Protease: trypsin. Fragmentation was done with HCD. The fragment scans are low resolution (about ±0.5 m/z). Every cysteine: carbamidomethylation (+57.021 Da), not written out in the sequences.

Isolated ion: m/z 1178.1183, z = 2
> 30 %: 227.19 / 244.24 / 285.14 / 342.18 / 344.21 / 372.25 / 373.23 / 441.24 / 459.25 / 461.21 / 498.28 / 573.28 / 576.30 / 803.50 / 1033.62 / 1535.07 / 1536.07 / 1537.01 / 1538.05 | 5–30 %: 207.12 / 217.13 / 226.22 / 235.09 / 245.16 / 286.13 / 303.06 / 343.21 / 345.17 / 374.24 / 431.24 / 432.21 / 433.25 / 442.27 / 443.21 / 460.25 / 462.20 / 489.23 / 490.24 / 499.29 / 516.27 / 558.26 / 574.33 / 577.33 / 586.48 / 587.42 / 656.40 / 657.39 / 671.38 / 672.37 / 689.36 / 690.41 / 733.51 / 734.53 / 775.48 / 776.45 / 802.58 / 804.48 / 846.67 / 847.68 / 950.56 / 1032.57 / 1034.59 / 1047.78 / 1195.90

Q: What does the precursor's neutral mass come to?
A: 2354.222 Da, i.e. (m/z − 1.00728) × 2.

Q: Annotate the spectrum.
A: 207.12 [b_2-H2O+]; 226.22 [y_2-H2O+]; 227.19 [y_2-NH3+]; 244.24 [y_2+]; 344.21 [a_3+]; 372.25 [b_3+ or y_3+]; 431.24 [a_4+]; 441.24 [b_4-H2O+]; 459.25 [b_4+]; 498.28 [b_5-H2O+]; 516.27 [b_5+]; 573.28 [b_6+]; 586.48 [y_5+]; 656.40 [b_7-H2O+]; 657.39 [b_7-NH3+]; 733.51 [y_6+]; 803.50 [b_8-H2O+]; 846.67 [y_7+]; 1535.07 [y_13+]

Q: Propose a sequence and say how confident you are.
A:
  (-17.03)-QLFSGGTFPEDFSILFTIKPK 0.99

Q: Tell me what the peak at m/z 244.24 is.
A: The ion observed at m/z 244.24 is y_2+. It represents the last 2 residues (PK), charge 1+.

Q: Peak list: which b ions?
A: b4, b5 and b6.

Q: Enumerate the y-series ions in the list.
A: y2, y5, y6, y7 and y13.